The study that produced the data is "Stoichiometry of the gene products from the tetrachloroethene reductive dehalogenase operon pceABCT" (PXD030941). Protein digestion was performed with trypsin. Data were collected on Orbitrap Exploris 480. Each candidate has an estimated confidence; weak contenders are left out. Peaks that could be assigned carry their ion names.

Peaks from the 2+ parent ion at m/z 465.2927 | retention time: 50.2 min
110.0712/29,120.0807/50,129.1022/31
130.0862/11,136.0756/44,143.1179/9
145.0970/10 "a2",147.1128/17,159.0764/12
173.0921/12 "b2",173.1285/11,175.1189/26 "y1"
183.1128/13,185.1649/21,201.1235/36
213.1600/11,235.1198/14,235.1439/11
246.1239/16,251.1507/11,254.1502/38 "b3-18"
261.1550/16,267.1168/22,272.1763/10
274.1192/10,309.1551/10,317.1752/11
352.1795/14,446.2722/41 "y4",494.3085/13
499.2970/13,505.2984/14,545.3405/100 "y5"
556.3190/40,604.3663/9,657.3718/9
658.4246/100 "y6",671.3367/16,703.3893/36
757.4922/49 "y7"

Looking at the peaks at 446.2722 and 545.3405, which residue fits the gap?
The residue matching the gap of 99.0683 is valine (V), residue mass 99.0684.

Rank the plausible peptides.
ATVIVATVR
Estimated confidence: 99%

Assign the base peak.
That peak, m/z 545.3405, is y5: the last 5 residues (VATVR), charge 1+.

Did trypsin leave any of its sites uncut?
None were missed.